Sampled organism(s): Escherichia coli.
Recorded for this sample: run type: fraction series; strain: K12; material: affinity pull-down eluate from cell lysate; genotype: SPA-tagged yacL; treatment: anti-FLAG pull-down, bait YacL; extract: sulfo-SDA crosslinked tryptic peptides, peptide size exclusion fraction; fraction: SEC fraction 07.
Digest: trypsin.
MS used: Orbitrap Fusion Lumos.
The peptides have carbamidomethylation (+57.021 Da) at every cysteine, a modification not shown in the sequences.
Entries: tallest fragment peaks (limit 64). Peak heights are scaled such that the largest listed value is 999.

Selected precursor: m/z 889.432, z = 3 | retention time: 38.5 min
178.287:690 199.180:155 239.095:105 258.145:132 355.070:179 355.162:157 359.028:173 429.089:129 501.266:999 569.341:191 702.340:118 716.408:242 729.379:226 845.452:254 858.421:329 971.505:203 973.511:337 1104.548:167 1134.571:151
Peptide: VRELAFEQMNNAEYIEVEPEQK (near certain, 99%)
Mods: none | Elemental formula: C116H180N30O40S | Calculated mass: 2665.2694 Da | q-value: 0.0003 | Protein: ATP-dependent RNA helicase RhlB (rhlB, Q8XAT4) | Position in protein: 205-226 | Organism: Escherichia coli | Precursor neutral mass: 2665.274 Da | Order taken from the database: V1-A5, N10-A12, V17-E18, P19-K22
Peak assignments: y4+ at 501.266, y6+ at 729.379, y7+ at 858.421, y8+ at 971.505, y9+ at 1134.571, b5+ at 569.341, b6+ at 716.408, b7+ at 845.452, b8+ at 973.511, b9+ at 1104.548, b12++ at 702.340, y2-NH3+ at 258.145, internal PEQ at 355.162